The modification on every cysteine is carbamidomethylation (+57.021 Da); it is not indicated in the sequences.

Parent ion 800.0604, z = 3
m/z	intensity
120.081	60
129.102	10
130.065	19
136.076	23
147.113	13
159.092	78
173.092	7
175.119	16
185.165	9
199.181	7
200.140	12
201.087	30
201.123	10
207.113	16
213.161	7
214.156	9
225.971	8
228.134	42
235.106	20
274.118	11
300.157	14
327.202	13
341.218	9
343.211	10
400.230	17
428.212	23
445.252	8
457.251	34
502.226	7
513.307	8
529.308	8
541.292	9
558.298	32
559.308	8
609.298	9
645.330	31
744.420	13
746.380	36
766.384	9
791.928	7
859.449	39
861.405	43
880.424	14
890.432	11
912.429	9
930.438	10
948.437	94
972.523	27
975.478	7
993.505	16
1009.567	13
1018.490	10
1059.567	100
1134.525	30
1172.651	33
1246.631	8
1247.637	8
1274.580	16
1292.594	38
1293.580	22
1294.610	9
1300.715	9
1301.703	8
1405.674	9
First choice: FSGN[+0.9840]FLVNLLGTWSDTSTGGPAR - 0.80; alternatively FSGNFLVN[+0.9840]LLGTWSDTSTGGPAR - 0.15
Measured neutral mass: 2397.159 Da
Fragment assignments for the first candidate:
Imm-F 120.081
Imm-W 159.092
y1 175.119
internal LV-CO 185.165
internal NL-CO 200.140
a2 207.113
internal LV 213.161
internal NL 228.134
b2 235.106
b3-H2O 274.118
internal LVN 327.202
internal NLL 341.218
y3 343.211
y4 400.230
y5 457.251
y6 558.298
y7 645.330
y8 746.380
b7 766.384
y9 861.405
b8 880.424
y10-H2O 930.438
y10 948.437
b9-H2O 975.478
b9 993.505
y11 1134.525
b12-H2O 1246.631
b12-NH3 1247.637
y13-H2O 1274.580
y13 1292.594
y14 1405.674

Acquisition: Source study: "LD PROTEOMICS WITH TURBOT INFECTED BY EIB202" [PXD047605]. The sample was obtained from Scophthalmus maximus. Sample conditions: material: liver lipid droplets; time: 48 hours post-injection; treatment: PBS injection (control). The proteins underwent trypsin digestion. MS instrument: Q Exactive HF | fragmentation: HCD.